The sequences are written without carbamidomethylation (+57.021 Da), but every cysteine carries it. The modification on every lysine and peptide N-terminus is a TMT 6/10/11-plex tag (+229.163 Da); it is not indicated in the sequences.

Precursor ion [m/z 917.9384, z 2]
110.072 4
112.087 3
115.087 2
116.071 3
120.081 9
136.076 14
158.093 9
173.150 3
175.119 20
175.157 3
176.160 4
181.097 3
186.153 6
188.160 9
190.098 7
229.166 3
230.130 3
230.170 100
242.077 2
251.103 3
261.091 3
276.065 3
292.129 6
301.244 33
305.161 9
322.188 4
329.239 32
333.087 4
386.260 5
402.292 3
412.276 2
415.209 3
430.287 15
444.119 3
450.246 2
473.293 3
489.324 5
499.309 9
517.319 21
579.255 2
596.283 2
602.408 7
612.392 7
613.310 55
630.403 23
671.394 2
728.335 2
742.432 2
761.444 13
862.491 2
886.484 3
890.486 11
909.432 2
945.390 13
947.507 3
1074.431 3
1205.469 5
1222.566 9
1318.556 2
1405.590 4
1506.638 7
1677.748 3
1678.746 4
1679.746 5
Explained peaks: 175.119: y1, 322.188: y2, 450.246: y3, 613.310: y4, 728.335: y5, 945.390: y7, 1074.431: y8, 1205.469: y9, 1318.556: y10, 1405.590: y11, 1506.638: y12, 329.239: b1, 430.287: b2, 517.319: b3, 630.403: b4, 761.444: b5, 890.486: b6, 947.507: b7, 1222.566: b9, 158.093: y1-NH3, 305.161: y2-NH3, 596.283: y4-NH3, 412.276: b2-H2O, 499.309: b3-H2O, 612.392: b4-H2O, 301.244: a1, 402.292: a2, 489.324: a3, 602.408: a4, 862.491: a6, 909.432: precursor-NH3++, 261.091: int ME, 276.065: int CD, 292.129: int YQ, 333.087: int GCD, 112.087: immonium R-NH3, 120.081: immonium F, 136.076: immonium Y, 230.170: intact tag
Rank 1: VTSLMEGCDYQFR
Match probability: 99%
Other contenders: none close
Modified residues: only the fixed ones
Intensity explained: 84%
Backbone bonds with an ion: 12 of 12
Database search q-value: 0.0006
Source protein: Titin (Ttn, A2ASS6)
Protein's organism: Mus musculus
Precursor neutral mass: 1833.862 Da

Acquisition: The biological source of the sample is Mus musculus. The sample: strain: C57BL/6 background; material: tibialis anterior muscle; health: mixed: healthy and Duchenne muscular dystrophy models; time: 16 weeks of age; multiplexed genotypes: wild type, mdx, mdx52 (3 mice each); fraction: IEF fraction 39. The sample was digested using trypsin. Spectra were recorded on Q Exactive using HCD fragmentation.